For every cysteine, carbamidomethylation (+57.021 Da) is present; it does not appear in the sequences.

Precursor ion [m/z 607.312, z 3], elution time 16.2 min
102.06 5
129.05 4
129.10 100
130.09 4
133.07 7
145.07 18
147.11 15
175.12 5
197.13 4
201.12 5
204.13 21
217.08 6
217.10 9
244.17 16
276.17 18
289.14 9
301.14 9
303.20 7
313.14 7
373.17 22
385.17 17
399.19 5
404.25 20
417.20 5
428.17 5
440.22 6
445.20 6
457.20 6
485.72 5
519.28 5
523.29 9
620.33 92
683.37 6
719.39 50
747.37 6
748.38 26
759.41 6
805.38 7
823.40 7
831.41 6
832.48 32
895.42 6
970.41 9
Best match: ESKPVENGM(+15.99)LVTDTVGK [90%]
PTMs: oxidation on M9; Calculated monoisotopic mass: 1818.9033 Da; From protein: Multidrug resistance-associated protein 1 (Abcc1, O35379); Organism: Mus musculus; Neutral mass: 1818.914 Da; Order taken from the database: E1-S2, K3-M9
Annotated peaks:
mz,ion
129.10,y1-H2O
620.33,y6
719.39,y7
832.48,y8
373.17,int. DTVG
204.13,y2
404.25,y4
147.11,y1
523.29,b5-H2O
303.20,y3
823.40,b8-H2O
440.22,int. PVEN
217.08,b2
485.72,b9-H2O(2+)
102.06,a1
519.28,y5
417.20,int. VTDT
201.12,int. VT
197.13,int. PV
130.09,y1-NH3

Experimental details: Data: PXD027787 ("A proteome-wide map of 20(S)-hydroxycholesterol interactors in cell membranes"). The sample material stems from Mus musculus. Recorded for this sample: strain: NIH3T3; material: cell lysate; extract: biotinylated 20(S)-hydroxycholesterol probe pulldown. Proteins were digested with trypsin. Fragmentation | HCD.